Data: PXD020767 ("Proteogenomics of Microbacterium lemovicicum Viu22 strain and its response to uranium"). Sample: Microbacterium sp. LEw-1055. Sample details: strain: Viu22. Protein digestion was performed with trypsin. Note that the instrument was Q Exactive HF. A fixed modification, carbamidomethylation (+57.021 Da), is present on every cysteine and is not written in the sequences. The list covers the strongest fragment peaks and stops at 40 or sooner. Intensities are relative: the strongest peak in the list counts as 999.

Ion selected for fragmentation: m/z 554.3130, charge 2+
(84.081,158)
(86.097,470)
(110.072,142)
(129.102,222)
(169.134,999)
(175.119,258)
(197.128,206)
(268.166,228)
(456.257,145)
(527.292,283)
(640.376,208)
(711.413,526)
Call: EAPVALASPPR - 99%
Elemental formula: C49H82N14O15
Monoisotopic mass: 1106.6084 Da
Precursor mass error: +2.7 ppm
Matched intensity: 86%
Bond coverage: 5 of 10
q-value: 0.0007
Neutral mass: 1106.611 Da
Assignments:
- 169.134: PV-CO internal
- 711.413: y7
- 86.097: immonium L/I
- 527.292: y5
- 175.119: y1
- 268.166: APV internal
- 640.376: y6
- 197.128: PV internal
- 456.257: y4